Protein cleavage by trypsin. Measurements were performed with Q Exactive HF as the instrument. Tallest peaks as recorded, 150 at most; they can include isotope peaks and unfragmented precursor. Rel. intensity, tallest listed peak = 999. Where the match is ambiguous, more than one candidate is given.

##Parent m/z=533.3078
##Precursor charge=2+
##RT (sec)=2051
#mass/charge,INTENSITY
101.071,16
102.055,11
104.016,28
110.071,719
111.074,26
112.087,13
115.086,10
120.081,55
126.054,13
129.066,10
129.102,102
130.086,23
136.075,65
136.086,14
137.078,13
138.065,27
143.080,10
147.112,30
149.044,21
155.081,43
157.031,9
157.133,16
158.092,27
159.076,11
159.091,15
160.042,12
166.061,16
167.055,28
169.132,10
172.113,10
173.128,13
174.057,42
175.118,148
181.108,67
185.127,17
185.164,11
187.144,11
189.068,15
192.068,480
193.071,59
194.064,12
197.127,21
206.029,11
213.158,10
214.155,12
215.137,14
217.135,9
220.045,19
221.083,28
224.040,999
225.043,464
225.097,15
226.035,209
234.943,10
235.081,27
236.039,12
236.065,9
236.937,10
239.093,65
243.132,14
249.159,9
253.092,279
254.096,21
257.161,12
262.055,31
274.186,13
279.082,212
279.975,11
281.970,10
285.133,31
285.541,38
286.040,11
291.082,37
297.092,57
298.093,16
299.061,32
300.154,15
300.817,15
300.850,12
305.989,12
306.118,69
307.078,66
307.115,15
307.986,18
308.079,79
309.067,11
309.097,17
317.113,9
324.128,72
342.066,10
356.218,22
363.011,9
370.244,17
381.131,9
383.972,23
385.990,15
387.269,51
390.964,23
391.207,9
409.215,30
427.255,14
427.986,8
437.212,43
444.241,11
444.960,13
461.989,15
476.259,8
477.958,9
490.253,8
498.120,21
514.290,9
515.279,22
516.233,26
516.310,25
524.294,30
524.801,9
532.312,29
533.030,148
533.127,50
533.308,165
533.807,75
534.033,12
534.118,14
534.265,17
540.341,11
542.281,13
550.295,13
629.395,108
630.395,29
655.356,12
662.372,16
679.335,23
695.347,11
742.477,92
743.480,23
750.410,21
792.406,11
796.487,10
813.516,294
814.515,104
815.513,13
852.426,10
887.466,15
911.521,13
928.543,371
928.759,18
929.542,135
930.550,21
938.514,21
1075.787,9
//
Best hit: HDAIIELVR
Estimated probability: 0.99
Alternative assignments: none
Modifications: none
Precursor error: +3.0 ppm
Matched intensity: 37%
Bond coverage: 8 of 8
Explained peaks: 102.055 is E immonium | 110.071 is H immonium | 111.074 is H immonium isotope | 112.087 is R-17 immonium | 158.092 is y1-17 | 175.118 is y1 | 225.097 is a2 | 235.081 is b2-18 | 253.092 is b2 | 254.096 is b2 isotope | 257.161 is y2-17 | 274.186 is y2 | 300.154 is internal DAI | 306.118 is b3-18 | 324.128 is b3 | 356.218 is internal IIE | 370.244 is y3-17 | 387.269 is y3 | 409.215 is a4 | 427.255 is internal AIIE | 437.212 is b4 | 516.310 is y4 | 524.294 is precursor-18^2 | 550.295 is b5 | 629.395 is y5 | 630.395 is y5 isotope | 679.335 is b6 | 742.477 is y6 | 743.480 is y6 isotope | 796.487 is y7-17 | 813.516 is y7 | 814.515 is y7 isotope | 815.513 is y7 2nd isotope | 911.521 is y8-17 | 928.543 is y8 | 929.542 is y8 isotope | 930.550 is y8 2nd isotope